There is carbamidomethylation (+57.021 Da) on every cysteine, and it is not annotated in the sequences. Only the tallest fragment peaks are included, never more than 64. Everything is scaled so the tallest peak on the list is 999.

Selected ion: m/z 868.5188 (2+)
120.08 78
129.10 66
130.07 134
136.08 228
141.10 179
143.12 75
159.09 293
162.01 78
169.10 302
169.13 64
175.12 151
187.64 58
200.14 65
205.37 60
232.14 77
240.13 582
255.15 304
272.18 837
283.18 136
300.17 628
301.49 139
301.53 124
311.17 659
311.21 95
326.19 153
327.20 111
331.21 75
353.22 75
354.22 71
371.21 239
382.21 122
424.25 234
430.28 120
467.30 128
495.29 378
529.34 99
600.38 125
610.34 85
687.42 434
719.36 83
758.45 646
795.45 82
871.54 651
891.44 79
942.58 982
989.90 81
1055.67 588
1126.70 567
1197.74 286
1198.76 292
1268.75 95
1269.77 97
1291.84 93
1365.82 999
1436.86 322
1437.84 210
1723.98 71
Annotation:
- 175.12: y1
- 232.14: y2
- 331.21: y3
- 430.28: y4
- 529.34: y5
- 600.38: y6
- 687.42: y7
- 758.45: y8
- 871.54: y9
- 942.58: y10
- 1055.67: y11
- 1126.70: y12
- 1197.74: y13
- 1365.82: y15
- 1436.86: y16
- 300.17: b2
- 371.21: b3
- 272.18: a2
- 141.10: AP-28 internal
- 169.10: AP internal
- 240.13: APA internal
- 311.17: APAA internal
- 353.22: LAPA internal
- 424.25: PAAAL internal
- 495.29: PAAALA internal
- 159.09: Imm-W
- 1198.76: y13 isotope
Putative peptide: WLAPAAALALASAVVVGR, very high
Mods: none | Formula: C81H134N22O20 | Calculated monoisotopic mass: 1735.0145 Da | Precursor error: +4.9 ppm | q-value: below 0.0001 | From protein: SRPBCC domain-containing protein (OGH68_19605, A0ABY6I8X5) | Position in protein: 345-362

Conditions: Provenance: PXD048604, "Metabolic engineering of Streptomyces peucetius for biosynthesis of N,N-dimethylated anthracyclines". Material from Streptomyces peucetius subsp. caesius was analysed. Protein cleavage by trypsin. MS instrument: Q Exactive HF | fragmentation: HCD.